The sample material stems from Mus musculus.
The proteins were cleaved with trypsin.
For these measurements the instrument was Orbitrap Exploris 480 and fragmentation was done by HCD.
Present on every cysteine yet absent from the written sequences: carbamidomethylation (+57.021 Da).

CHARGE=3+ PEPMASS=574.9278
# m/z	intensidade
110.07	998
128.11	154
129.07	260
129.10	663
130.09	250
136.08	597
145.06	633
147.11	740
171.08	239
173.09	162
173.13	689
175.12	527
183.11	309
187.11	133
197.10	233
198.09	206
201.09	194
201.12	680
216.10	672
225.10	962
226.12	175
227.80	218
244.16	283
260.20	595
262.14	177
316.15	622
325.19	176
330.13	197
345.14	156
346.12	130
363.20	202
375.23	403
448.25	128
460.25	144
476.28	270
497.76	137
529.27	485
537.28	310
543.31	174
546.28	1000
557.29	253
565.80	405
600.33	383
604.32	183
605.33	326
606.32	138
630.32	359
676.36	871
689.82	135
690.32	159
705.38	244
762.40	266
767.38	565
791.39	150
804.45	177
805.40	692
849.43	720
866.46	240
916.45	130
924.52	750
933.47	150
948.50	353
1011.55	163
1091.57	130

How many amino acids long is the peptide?
Peptide length = 17 residues.

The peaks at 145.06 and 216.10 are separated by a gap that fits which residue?
The gap amounts to 71.04; the matching residue is alanine (A) at residue mass 71.04.

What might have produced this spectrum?
SGAEGDDPGAVHTPQER
Conf.: 99%

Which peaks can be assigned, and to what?
175.12 y1 | 529.27 y4 | 630.32 y5 | 767.38 y6 | 866.46 y7 | 497.76 y9++ | 1091.57 y10 | 546.28 y10++ | 689.82 y13++ | 145.06 b2 | 216.10 b3 | 345.14 b4 | 849.43 y7-NH3 | 460.25 y8-H2O++ | 537.28 y10-H2O++ | 198.09 b3-H2O | 325.19 int PGAV | 110.07 imm(H) | 690.32 y13++ iso1
Another precursor seems to contribute: GASQEAELTSR (2+, m/z 574.78): 129.07 b2 | 363.20 y3 | 476.28 y4 | 605.33 y5 | 676.36 y6 | 805.40 y7 | 933.47 y8